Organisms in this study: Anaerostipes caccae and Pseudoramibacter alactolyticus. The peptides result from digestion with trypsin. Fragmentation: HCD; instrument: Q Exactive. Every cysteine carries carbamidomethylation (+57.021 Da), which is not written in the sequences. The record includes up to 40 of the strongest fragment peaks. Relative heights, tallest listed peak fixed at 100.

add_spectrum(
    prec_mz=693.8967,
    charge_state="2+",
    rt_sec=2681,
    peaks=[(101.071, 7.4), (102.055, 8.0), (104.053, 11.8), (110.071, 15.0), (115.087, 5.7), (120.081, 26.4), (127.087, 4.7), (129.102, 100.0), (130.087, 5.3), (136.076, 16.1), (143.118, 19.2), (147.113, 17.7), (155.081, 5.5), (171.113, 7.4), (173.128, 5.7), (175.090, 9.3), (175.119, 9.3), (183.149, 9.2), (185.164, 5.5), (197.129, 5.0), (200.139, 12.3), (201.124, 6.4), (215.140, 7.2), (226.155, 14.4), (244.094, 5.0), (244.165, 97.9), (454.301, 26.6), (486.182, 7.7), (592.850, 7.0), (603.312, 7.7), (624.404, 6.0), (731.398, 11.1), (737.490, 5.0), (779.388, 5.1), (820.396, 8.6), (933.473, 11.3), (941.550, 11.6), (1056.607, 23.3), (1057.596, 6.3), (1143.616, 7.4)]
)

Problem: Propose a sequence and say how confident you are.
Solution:
* MAKN[Deamidated]GFLGIPIPK (strong)

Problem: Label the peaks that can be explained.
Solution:
| m/z | ion |
|---|---|
| 104.053 | imm. M |
| 120.081 | imm. F |
| 129.102 | y1-H2O |
| 130.087 | y1-NH3 |
| 143.118 | LG-CO internal |
| 147.113 | y1 |
| 171.113 | LG internal |
| 175.090 | a2 |
| 200.139 | AK internal |
| 226.155 | y2-H2O |
| 244.165 | y2 |
| 454.301 | y4 |
| 592.850 | y11++ |
| 624.404 | y6 |
| 737.490 | y7 |
| 820.396 | b8 |
| 933.473 | b9 |
| 1056.607 | y10 |
| 1143.616 | b11 |

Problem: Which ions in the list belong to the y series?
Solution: y1, y2, y4, y6, y7, y10 and y11.

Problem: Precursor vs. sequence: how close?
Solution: The m/z calculates to 693.8943, so the error is +3.4 ppm.

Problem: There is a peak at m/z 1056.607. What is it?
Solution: Identity of m/z 1056.607: y10 - the last 10 residues (NGFLGIPIPK), charge 1+.

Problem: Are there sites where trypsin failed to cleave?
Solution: The enzyme failed to cut after K3, giving a count of 1.